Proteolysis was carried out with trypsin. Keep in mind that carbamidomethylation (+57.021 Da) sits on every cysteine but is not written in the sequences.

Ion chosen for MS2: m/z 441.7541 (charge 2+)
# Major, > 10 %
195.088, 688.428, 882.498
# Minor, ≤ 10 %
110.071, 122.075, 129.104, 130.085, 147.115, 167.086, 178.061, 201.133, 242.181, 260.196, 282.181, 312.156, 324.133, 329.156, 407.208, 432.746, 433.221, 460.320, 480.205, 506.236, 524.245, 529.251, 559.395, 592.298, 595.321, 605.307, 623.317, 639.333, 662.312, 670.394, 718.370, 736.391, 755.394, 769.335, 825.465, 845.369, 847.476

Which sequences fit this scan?
GHEVTVLK
Est. probability: 99%

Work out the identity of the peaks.
imm. H: 110.071
y1-H2O: 129.104
y1-NH3: 130.085
y1: 147.115
b2: 195.088
y2: 260.196
b6++: 312.156
b3: 324.133
precursor-H2O++: 432.746
y4: 460.320
b5-H2O: 506.236
b5: 524.245
y5: 559.395
a6: 595.321
b6-H2O: 605.307
b6: 623.317
y6-H2O: 670.394
y6: 688.428
b7-H2O: 718.370
b7: 736.391
y7: 825.465
precursor: 882.498

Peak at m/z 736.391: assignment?
The ion observed at m/z 736.391 is b7. It represents the first 7 residues (GHEVTVL), charge 1+.